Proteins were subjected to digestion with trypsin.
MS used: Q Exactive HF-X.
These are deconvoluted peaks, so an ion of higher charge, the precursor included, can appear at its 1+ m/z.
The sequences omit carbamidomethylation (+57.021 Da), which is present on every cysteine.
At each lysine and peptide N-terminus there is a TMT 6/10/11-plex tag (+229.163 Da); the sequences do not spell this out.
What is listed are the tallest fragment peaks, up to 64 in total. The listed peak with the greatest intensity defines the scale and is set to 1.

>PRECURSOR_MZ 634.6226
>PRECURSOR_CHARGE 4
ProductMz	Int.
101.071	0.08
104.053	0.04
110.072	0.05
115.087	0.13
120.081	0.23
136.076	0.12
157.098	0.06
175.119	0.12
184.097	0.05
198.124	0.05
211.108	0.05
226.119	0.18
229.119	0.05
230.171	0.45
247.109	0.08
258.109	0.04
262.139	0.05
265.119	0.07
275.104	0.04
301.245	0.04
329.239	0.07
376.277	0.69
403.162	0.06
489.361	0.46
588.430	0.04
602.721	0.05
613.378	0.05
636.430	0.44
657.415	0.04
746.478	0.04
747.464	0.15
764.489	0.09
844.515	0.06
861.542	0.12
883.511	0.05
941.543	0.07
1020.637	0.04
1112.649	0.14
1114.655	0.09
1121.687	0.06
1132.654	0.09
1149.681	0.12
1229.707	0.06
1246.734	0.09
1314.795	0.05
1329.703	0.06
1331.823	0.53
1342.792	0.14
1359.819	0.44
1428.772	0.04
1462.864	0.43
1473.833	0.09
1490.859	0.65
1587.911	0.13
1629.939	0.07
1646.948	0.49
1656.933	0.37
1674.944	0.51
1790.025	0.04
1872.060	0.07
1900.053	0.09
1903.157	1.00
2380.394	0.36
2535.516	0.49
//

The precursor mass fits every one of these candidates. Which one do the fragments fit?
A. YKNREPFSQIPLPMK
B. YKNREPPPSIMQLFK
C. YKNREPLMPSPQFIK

The answer is C.

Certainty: 99%
Explained peaks:
y1 376.277
b8 1490.859
a7 1331.823
b10 1674.944
a10 1646.948
y2 489.361
whole tag 230.171
y3 636.430
b7 1359.819
a8 1462.864
b10-H2O 1656.933
imm(F) 120.081
internal PQ 226.119
y4-NH3 747.464
b7-NH3 1342.792
b9 1587.911
imm(Y) 136.076
y5 861.542
b5 1149.681
b6 1246.734
y4 764.489
b5-NH3 1132.654
b8-NH3 1473.833
b12 1900.053
imm(Q) 101.071
a12 1872.060
a5 1121.687
y5-NH3 844.515
b6-NH3 1229.707
internal PQ-CO 198.124
imm(M) 104.053
b4 1020.637
y4-H2O 746.478